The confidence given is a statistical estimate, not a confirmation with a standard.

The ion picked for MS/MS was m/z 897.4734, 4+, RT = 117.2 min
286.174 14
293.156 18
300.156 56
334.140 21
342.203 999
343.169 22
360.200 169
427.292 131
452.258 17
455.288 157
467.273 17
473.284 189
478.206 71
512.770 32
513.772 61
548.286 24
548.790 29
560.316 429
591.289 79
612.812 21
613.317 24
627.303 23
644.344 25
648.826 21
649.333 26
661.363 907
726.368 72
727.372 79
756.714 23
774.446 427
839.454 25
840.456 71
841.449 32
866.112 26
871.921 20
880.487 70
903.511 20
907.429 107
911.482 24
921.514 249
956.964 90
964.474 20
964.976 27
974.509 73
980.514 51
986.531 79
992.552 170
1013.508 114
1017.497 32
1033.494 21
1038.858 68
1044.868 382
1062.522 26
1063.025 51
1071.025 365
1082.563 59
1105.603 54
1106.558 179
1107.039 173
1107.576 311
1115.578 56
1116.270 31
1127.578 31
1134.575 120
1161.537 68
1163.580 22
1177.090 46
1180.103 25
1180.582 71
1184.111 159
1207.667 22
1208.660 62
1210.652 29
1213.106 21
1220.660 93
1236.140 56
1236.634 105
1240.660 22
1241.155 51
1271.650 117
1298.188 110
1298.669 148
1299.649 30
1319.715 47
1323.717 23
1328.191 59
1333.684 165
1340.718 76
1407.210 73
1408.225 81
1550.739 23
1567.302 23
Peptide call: LEVIPDAGHLANQEQPDRVNAVLDAFLTSLQGR (very high)
Modifications: none; Theoretical neutral mass: 3585.8540 Da; Error: +2.9 ppm; Matched intensity: 70%; Bond coverage: 18 of 32; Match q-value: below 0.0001; Organism: Myxococcus xanthus; Observed mass: 3585.864 Da
Annotation: 300.16: LDA internal, 334.14: DAF internal, 342.20: b3, 343.17: y3-NH3, 360.20: y3, 427.29: a4, 452.26: y8-H2O^2, 455.29: b4, 473.28: y4, 478.21: PDAGH internal, 560.32: y5, 591.29: PDAGHL internal, 644.34: y6-NH3, 661.36: y6, 756.71: b21^3, 774.45: y7, 880.49: y16^2, 903.51: y8-H2O, 921.51: y8, 986.53: y18^2, 992.55: y9, 1038.86: b29^3, 1044.87: y29^3, 1082.56: y30^3, 1106.56: y20-NH3^2, 1107.58: y10, 1115.58: y31^3, 1134.58: b21^2, 1184.11: b22^2, 1220.66: y11, 1236.14: y22^2, 1236.63: y22^2 iso1, 1240.66: b23^2, 1241.16: b23^2 iso1, 1271.65: y23^2, 1319.72: y12, 1328.19: y24^2, 1333.68: b25^2, 1340.72: b13-H2O, 1407.21: b26^2

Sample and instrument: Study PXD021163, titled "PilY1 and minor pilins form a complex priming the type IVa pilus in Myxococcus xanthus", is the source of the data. The sample is from Myxococcus xanthus DK 1622. Digestion of the proteins employed trypsin. The instrument used was Q Exactive.